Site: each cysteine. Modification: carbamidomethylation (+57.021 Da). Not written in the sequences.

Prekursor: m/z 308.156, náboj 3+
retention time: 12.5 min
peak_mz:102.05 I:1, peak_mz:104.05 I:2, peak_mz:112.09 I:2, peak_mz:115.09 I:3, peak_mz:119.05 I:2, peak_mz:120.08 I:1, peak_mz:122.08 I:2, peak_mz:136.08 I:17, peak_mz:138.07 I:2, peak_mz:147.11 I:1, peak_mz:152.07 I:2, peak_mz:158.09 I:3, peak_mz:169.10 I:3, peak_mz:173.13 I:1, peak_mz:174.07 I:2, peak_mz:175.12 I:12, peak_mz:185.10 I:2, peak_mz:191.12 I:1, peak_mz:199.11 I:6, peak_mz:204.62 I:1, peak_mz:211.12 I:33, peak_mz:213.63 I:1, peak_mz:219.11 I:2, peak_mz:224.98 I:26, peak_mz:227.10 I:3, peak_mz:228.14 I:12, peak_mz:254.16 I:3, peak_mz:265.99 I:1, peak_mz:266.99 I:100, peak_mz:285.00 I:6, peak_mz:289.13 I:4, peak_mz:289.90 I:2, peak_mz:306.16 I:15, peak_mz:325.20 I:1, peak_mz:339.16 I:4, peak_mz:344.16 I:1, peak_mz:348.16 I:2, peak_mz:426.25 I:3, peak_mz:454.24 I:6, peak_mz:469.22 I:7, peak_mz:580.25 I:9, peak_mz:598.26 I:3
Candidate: ARPEYMR
Match confidence: confident
Mods: none
Elemental formula: C39H63N13O11S
Calculated monoisotopic mass: 921.4491 Da
Matched intensity: 47%
Cleavages seen: 5 of 6
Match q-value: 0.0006
Neutral mass: 921.446 Da
Residues the ladder does not order: A1-R2
Marked peaks: 102.05 is immonium E, 104.05 is immonium M, 112.09 is immonium R-NH3, 136.08 is immonium Y, 158.09 is y1-NH3, 175.12 is y1, 199.11 is int(PE-CO), 211.12 is b2-NH3, 227.10 is int(PE), 228.14 is b2, 254.16 is int(RP), 289.13 is y2-NH3, 306.16 is y2, 325.20 is b3, 339.16 is y5-H2O++, 348.16 is y5++, 454.24 is b4, 469.22 is y3, 580.25 is y4-H2O, 598.26 is y4

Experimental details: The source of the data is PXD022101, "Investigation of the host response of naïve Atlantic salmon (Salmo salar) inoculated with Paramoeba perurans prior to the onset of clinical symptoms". The sample comes from Salmo salar. Naive Atlantic salmon were challenged with the amoeba Paramoeba perurans, the cause of amoebic gill disease, and gill and serum were sampled from unchallenged controls and at 2, 3, 4, 7, 9, 11 and 14 days post-inoculation (four fish per timepoint). Label-free proteomics compared each timepoint with naive controls to characterise the early host immune response. This deposit holds serum runs only. Experimental condition: material: blood serum. Enzyme: trypsin. Fragmentation: HCD; instrument: Q Exactive.